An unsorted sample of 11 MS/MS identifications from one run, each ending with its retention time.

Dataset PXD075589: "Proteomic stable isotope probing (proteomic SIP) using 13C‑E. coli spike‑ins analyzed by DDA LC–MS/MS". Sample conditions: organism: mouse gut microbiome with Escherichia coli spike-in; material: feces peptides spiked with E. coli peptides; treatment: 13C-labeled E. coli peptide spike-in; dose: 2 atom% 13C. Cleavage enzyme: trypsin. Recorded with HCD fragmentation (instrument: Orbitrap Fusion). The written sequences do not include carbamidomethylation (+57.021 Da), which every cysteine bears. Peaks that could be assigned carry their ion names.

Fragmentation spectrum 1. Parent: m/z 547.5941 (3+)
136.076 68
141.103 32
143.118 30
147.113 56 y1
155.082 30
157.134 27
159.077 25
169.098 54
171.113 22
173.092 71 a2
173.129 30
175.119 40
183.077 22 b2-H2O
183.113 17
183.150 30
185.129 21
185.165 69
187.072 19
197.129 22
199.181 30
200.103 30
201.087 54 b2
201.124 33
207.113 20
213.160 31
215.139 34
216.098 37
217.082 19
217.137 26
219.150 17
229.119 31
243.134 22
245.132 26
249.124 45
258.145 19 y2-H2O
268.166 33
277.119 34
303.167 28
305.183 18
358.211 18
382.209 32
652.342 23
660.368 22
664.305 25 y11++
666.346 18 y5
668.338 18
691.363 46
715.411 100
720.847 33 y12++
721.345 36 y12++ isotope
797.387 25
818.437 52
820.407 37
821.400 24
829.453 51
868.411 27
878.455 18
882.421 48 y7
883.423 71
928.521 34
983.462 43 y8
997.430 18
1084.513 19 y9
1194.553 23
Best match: AELENTTSEFDKEK - very strong, 99%
RT (min): 20.8

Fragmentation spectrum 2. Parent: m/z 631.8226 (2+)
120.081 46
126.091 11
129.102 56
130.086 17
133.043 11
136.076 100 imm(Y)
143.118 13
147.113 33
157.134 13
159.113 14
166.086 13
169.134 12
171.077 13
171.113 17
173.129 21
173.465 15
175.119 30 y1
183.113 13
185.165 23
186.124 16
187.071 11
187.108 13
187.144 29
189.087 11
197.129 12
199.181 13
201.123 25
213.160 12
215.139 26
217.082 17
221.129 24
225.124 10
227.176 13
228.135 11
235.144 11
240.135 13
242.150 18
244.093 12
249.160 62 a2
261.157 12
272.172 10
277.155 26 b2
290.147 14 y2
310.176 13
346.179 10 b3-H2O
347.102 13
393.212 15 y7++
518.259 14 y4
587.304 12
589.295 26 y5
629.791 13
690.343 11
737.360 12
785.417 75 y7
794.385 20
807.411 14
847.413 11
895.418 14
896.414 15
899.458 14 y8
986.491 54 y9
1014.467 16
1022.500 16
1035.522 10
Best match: LYSNPVAVEDR - very strong, 99%
RT (min): 25.8

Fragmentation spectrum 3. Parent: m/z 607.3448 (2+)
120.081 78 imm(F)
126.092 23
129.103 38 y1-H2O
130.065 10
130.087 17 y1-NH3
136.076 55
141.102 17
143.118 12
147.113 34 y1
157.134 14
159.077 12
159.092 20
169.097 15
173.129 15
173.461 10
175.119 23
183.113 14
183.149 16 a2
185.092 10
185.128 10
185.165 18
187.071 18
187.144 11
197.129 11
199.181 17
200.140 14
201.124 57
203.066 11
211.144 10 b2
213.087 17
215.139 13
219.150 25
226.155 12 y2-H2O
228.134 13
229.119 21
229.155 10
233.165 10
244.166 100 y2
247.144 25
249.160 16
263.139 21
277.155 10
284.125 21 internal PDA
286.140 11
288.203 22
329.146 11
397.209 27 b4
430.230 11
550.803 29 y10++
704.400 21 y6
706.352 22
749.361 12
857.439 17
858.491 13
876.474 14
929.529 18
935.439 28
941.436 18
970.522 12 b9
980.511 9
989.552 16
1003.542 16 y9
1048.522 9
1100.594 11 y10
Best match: IPDAIFVVDPK - very strong, 99%
RT (min): 54.4

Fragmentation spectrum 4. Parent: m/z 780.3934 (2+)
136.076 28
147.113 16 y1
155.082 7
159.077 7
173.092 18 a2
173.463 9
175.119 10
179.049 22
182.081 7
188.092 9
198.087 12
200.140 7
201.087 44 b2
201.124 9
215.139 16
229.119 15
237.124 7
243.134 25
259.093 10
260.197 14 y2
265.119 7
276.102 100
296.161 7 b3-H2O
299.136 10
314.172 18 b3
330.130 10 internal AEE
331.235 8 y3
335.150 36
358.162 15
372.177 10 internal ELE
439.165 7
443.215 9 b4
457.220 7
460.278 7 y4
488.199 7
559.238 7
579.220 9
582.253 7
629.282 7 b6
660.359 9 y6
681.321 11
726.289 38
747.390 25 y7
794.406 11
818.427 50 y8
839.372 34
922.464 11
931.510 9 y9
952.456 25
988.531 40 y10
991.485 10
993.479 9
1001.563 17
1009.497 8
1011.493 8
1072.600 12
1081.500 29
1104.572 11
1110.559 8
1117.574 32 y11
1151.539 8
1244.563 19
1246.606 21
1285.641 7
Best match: AELEEGIASAEEAIK - very strong, 99%
RT (min): 55.5

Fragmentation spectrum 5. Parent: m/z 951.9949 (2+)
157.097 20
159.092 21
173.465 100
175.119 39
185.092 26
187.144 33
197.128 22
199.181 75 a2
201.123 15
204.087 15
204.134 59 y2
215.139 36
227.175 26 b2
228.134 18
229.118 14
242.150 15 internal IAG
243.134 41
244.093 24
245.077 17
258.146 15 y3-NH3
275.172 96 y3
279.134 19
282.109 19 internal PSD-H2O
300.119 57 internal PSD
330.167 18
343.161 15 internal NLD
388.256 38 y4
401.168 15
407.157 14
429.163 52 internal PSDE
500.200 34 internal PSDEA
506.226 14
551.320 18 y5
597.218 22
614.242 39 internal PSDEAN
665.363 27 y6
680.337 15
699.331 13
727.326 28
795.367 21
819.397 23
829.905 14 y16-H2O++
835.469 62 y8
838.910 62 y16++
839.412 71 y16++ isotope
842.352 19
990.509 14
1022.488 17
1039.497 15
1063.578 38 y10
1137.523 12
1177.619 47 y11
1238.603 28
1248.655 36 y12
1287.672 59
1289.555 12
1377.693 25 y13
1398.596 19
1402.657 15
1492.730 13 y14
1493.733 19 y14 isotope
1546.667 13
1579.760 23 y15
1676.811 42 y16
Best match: LIPSDEANLDGLNYIAGK - very strong, 99%
RT (min): 61.0

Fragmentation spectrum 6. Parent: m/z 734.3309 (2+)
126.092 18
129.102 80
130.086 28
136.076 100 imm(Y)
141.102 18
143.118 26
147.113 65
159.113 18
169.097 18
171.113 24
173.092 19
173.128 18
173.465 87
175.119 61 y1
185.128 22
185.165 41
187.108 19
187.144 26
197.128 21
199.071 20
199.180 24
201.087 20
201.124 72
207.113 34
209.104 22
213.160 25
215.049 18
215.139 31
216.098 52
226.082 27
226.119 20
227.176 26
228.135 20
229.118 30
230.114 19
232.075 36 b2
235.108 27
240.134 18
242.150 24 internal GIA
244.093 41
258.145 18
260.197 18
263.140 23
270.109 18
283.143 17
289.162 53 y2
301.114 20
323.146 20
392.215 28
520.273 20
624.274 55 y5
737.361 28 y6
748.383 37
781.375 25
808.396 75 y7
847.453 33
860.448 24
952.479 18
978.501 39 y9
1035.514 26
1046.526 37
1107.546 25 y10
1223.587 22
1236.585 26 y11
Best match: ACEEGIAIGYDNR - very strong, 99%
RT (min): 31.1

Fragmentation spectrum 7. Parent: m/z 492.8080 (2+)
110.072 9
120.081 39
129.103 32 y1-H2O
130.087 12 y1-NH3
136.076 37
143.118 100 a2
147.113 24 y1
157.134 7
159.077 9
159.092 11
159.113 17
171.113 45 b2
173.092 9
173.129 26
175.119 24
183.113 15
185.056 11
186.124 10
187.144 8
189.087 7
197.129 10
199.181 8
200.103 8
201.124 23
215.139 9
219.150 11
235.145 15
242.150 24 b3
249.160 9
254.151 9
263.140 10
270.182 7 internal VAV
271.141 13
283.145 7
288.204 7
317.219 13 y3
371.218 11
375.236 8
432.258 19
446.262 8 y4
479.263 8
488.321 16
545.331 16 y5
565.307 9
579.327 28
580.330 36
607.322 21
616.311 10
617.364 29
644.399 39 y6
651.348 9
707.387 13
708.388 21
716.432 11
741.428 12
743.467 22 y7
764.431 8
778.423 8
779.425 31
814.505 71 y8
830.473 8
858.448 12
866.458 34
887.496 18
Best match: AVAVVVEGIK - very strong, 99%
RT (min): 30.3

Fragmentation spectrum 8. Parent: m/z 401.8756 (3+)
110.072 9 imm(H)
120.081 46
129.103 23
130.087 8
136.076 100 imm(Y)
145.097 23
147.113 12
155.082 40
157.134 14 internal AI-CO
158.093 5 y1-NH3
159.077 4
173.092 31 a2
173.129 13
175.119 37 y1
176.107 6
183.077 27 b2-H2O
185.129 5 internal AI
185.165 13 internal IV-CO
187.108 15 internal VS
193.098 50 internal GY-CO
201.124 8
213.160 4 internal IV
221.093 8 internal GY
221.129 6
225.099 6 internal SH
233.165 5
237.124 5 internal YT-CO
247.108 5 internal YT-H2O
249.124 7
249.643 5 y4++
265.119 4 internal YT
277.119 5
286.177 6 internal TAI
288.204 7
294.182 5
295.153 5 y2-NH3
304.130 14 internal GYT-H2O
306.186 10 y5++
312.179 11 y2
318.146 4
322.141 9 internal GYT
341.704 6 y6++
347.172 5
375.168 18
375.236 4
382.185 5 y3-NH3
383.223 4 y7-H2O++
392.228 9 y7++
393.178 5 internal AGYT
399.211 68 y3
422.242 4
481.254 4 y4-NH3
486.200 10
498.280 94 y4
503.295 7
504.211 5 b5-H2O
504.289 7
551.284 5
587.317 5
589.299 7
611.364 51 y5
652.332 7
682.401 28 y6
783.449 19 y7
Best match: EAGYTAIVSHR - very strong, 99%
RT (min): 16.2

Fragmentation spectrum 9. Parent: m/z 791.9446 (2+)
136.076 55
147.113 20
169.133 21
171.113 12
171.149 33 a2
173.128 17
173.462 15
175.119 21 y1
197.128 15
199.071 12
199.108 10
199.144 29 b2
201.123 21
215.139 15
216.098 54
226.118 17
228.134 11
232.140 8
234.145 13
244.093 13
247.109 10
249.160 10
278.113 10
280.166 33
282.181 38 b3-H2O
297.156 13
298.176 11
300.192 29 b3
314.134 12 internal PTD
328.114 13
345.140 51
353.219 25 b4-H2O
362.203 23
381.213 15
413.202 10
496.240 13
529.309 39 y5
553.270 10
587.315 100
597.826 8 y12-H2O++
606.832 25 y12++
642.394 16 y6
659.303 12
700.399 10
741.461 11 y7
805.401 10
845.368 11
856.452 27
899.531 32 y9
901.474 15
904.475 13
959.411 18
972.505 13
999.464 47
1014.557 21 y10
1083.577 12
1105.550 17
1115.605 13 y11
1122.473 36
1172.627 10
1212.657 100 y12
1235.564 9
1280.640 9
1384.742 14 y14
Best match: VVTAPTDGTVLPGVTR - very strong, 99%
RT (min): 40.7

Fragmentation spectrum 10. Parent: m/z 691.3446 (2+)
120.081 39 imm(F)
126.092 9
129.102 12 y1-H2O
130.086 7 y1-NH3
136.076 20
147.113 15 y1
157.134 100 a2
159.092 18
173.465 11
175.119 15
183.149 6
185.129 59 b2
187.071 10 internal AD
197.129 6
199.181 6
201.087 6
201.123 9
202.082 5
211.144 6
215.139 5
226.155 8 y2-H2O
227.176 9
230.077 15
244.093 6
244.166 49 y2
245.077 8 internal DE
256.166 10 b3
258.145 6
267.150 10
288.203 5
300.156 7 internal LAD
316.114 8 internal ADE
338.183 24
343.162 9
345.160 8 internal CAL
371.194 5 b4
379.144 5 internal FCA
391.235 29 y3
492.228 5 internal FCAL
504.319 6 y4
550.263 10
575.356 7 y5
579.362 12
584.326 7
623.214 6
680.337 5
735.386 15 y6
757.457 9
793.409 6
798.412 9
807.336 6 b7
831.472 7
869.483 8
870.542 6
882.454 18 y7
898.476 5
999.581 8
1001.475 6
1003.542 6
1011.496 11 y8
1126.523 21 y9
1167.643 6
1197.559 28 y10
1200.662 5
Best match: ALADEFCALFPK - very strong, 99%
RT (min): 74.5

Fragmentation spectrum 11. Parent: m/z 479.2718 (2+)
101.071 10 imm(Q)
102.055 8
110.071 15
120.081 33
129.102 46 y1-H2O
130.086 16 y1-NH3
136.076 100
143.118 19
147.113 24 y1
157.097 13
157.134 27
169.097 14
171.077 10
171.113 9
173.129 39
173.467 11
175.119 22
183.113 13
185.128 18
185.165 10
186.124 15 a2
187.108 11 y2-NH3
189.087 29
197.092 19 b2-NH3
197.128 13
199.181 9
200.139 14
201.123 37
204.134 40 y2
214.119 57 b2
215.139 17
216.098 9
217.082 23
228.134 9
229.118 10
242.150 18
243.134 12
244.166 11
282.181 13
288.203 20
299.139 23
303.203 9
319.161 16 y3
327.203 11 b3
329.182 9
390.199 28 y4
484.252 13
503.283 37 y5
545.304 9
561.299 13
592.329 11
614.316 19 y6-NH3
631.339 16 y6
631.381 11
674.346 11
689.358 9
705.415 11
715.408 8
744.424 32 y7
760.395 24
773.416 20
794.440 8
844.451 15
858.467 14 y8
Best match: VNIQIADGK - very strong, 99%
RT (min): 20.0